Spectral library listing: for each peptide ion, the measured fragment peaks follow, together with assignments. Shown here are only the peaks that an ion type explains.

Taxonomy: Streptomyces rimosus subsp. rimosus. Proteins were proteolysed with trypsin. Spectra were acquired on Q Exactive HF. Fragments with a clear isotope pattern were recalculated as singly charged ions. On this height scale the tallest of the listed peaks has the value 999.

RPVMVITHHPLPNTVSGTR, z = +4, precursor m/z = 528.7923
(158.093 130) y1-NH3
(175.119 873) y1
(237.136 301) b2-NH3
(333.188 114) y3
(420.221 999) y4
(519.294 195) y5
(620.340 130) y6
(934.530 464) b8
(1043.601 182) a9
(1071.592 450) b9
(1168.649 176) b10
(1253.734 154) a11
(1281.726 641) b11
(1492.827 198) b13
(1575.867 171) b14-H2O
Conf.: 0.99

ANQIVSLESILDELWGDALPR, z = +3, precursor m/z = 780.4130
(173.129 79) internal SL-CO
(175.120 232) y1
(185.129 75) internal AL
(186.088 82) b2
(187.108 44) internal VS
(199.180 53) internal IL-CO
(201.124 145) internal SL
(215.139 68) internal LE-CO
(227.175 62) internal IL
(229.118 97) internal LD
(242.150 57) internal QI
(243.109 72) internal NQ
(243.134 72) internal LE
(245.077 91) internal DE
(255.146 118) y2-NH3
(272.173 476) y2
(297.121 46) b3-NH3
(314.144 307) b3
(358.161 76) internal LDE
(385.257 87) y3
(427.230 208) b4
(456.294 410) y4
(526.299 138) b5
(571.323 148) y5
(628.342 999) y6
(814.422 970) y7
(855.465 44) b8
(924.479 72) b9-H2O
(927.505 244) y8
(942.494 69) b9
(1056.552 165) y9
(1171.578 379) y10
(1284.663 234) y11
Conf.: 0.99